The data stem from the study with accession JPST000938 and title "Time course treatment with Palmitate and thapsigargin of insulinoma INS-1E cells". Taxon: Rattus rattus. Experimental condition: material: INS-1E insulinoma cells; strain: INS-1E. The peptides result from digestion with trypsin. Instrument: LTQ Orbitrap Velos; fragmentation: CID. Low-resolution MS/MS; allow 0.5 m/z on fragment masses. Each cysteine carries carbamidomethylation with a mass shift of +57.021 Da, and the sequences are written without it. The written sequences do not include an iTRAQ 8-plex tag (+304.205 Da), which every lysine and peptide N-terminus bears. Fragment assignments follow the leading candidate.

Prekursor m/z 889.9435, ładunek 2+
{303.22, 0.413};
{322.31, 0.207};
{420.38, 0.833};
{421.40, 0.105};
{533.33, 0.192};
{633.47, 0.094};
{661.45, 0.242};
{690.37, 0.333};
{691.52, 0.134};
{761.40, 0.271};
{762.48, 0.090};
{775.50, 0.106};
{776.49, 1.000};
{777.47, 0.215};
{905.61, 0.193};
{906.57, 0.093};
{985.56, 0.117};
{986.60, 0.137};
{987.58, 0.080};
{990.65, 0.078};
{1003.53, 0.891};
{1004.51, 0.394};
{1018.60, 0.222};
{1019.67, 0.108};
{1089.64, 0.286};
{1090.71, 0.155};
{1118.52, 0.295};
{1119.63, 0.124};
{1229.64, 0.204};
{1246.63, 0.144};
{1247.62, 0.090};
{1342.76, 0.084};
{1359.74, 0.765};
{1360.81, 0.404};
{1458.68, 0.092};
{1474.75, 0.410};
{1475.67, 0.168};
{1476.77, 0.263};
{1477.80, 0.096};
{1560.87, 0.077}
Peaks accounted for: y2+ +QR = 303.22 | y6+ = 690.37 | y7+ +A = 761.40 | y9+ +EL = 1003.53 | y10+ +D = 1118.52 | y11+ +Q = 1246.63 | y12+ +L = 1359.74 | b1+ +D = 420.38 | b2+ +L = 533.33 | b3+ +Q = 661.45 | b4+ +D = 776.49 | b5+ +E = 905.61 | b6+ +L = 1018.60 | b7+ +A = 1089.64 | b11+ = 1476.77 | y9-H2O+ = 985.56 | y9-NH3+ = 986.60 | y11-NH3+ = 1229.64 | y12-NH3+ = 1342.76 | b11-H2O+ = 1458.68 | a3+ = 633.47 | a6+ = 990.65 | b1+ isotope = 421.40 | y6+ isotope = 691.52 | y7+ isotope = 762.48 | b4+ isotope = 777.47 | b5+ isotope = 906.57 | y9-NH3+ isotope = 987.58 | y9+ isotope = 1004.51 | b6+ isotope = 1019.67 | b7+ isotope = 1090.71 | y10+ isotope = 1119.63 | y11+ isotope = 1247.62 | y12+ isotope = 1360.81 | b11+ isotope = 1477.80
First choice: DLQDELAGNSEQR (very strong, 99%)
Mods: only the fixed ones
Monoisotopic mass: 1777.8749 Da
Precursor error: -1.4 ppm
Matched intensity: 91%
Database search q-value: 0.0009